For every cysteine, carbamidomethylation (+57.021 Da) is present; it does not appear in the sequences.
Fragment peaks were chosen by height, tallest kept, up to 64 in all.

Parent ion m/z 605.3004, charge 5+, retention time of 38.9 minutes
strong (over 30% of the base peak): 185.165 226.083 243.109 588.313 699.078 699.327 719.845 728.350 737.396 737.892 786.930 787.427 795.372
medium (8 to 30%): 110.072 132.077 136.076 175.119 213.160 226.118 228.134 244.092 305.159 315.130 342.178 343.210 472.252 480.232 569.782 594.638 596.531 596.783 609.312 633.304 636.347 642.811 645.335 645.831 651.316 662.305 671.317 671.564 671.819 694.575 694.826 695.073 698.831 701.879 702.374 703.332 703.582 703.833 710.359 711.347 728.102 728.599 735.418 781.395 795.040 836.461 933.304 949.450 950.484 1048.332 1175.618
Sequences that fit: {"IVQDAIHNFSPAYQHYTQQATHEAPR": "99%"}
Mods: none
Formula: C134H196N40O41
Calculated monoisotopic mass: 3021.4482 Da
Precursor mass error: +5.8 ppm
Explained intensity: 30%
Cleavages seen: 12 of 25
Identified fragments:
- 185.165: a2+
- 719.845: y12++
- 795.372: y20+++ isotope
- 651.316: y11++
- 110.072: imm(H)
- 136.076: imm(Y)
- 633.304: y16+++
- 213.160: b2+
- 609.312: y5+
- 472.252: y4+
- 949.450: y16++
- 710.359: y6+
- 795.040: y20+++
- 343.210: y3+
- 175.119: y1+
- 305.159: y5++
- 781.395: y7+
- 569.782: y10++
- 480.232: y12+++
- 315.130: int QDA

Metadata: The biological material was derived from Homo sapiens. Fragmentation mode: HCD.